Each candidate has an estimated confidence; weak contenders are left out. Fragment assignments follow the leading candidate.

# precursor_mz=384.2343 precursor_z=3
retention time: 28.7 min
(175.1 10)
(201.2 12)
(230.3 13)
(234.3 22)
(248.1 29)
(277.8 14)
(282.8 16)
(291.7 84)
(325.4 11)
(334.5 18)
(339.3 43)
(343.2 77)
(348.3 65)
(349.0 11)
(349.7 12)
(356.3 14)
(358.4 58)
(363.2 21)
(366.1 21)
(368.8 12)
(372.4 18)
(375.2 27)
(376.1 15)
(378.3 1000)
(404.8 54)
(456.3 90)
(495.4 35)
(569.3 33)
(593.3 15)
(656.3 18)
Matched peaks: prec-H2O+++ at 378.3, y(4) at 456.3, b(3)++ at 291.7, y(3) at 343.2, b(4)++ at 348.3, b(1) at 358.4, b(5)++ at 404.8, b(4)-H2O++ at 339.3, b(2) at 495.4, y(5) at 569.3, b(2)++ at 248.1
Suggested sequence: (+229.16)-QHSILPAR
Conf.: 0.99
Formula: C48[13C]4H88N15[15N]O13 | Calculated monoisotopic mass: 1149.6821 Da | Matched intensity: 84% | Bonds covered: 5 of 7 | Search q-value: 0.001 | From protein: E3 ubiquitin-protein ligase MYCBP2 (Mycbp2, Q7TPH6) | Protein positions: 3559-3566 | Species: Mus musculus | Measured neutral mass: 1149.681 Da | Residues the ladder does not order: P6-R8

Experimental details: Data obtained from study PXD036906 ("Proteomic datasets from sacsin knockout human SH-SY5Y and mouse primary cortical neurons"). Origin (species): Mus musculus. Digestion was done with trypsin. Fragmentation was carried out by CID. Expect fragment mass errors of up to 0.5 m/z.